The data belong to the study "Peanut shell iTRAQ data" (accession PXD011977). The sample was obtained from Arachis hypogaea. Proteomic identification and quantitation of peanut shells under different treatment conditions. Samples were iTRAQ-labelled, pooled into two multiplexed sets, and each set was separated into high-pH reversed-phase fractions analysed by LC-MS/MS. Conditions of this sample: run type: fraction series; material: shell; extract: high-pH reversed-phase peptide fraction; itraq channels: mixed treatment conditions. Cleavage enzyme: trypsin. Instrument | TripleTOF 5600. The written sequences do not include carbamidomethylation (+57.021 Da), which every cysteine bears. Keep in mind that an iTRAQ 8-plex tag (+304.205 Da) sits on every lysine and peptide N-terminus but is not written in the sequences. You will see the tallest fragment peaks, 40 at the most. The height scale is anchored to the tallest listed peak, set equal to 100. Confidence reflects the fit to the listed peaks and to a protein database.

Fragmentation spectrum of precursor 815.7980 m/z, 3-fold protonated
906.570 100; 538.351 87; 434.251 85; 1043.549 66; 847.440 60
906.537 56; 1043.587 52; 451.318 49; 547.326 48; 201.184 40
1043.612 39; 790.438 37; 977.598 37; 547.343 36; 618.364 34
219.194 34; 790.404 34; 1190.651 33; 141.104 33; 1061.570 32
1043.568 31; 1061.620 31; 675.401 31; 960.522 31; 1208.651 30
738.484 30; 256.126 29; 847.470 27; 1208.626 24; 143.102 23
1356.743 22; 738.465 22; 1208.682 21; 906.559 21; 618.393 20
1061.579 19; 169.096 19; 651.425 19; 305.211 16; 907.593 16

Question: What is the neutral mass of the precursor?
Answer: 2444.372 Da = 3 × (m/z − 1.00728).

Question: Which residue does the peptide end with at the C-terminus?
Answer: That is lysine (K).

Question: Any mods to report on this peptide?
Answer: No, none to report.

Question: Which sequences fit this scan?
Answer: EIAGDGLTFFIAPASISK
Match probability: 0.99

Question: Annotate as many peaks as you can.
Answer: y2+ 538.351, b1+ 434.251, b6+ 847.440, y1+ 451.318, b5+ 790.438, y7+ 977.598, b2+ 547.343, b3+ 618.364, b9-H2O+ 1190.651, internal AP-CO 141.104, b8-H2O+ 1043.568, b4+ 675.401, b7+ 960.522, b9+ 1208.651, y4+ 738.465, y6+ 906.559, b8+ 1061.579, internal AP 169.096, y3+ 651.425, intact tag 305.211

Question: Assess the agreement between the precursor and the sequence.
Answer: Calc. m/z 815.7998, error -2.2 ppm.

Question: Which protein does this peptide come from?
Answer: Agglutinin (Ahy_B09g099017, A0A444XSM6), residues 113 to 130.

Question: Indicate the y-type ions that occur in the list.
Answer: y1, y2, y3, y4, y6 and y7.

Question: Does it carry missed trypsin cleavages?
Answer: There are none.